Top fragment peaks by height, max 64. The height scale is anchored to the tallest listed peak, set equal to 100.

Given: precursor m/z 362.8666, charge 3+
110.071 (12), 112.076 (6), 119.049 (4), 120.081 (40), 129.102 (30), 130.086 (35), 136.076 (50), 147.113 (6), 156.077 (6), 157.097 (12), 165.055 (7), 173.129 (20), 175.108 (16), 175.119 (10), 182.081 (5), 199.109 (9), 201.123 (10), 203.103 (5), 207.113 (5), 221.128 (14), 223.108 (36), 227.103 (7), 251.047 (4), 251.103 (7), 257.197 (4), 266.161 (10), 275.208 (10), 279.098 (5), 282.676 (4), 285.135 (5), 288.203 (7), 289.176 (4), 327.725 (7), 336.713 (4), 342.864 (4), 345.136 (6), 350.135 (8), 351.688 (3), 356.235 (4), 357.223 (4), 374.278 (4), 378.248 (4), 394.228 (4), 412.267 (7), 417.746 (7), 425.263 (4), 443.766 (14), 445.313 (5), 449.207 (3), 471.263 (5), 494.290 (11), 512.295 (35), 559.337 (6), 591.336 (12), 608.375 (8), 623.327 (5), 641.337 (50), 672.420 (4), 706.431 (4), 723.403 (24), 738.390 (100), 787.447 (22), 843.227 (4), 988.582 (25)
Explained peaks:
mz,ion
147.113,y1
275.208,y2
374.278,y3
445.313,y4
608.375,y5
723.403,y6
201.123,b2
129.102,y1-18
130.086,y1-17
257.197,y2-18
173.129,a2
350.135,DYA internal
449.207,DYAV internal
136.076,imm. Y
Top hit: LSYDYAVKK - 99%
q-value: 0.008 | Protein: Prenylcysteine oxidase 1 (PCYOX1, Q9UHG3) | Organism: Homo sapiens | Precursor neutral mass: 1085.578 Da | Residues the ladder does not order: L1-S2
Likely interfering peptide: TTVDIFHKK [z=3] - b2 203.103, y3 412.267, y4 559.337, y5 672.420, y6 787.447

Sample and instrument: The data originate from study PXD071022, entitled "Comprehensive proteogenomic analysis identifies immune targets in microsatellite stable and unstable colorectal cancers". The origin of the sample is Homo sapiens. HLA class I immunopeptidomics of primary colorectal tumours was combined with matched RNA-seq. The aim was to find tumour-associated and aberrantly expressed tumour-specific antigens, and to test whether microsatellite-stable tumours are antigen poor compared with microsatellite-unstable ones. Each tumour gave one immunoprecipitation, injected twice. Sample details: material: primary tumor tissue (colon); clinical group: colorectal adenocarcinoma; extract: HLA class I peptides (W6/32 immunoprecipitation). Take into account that no protease digestion was applied to these peptides. Instrument: Orbitrap Ascend.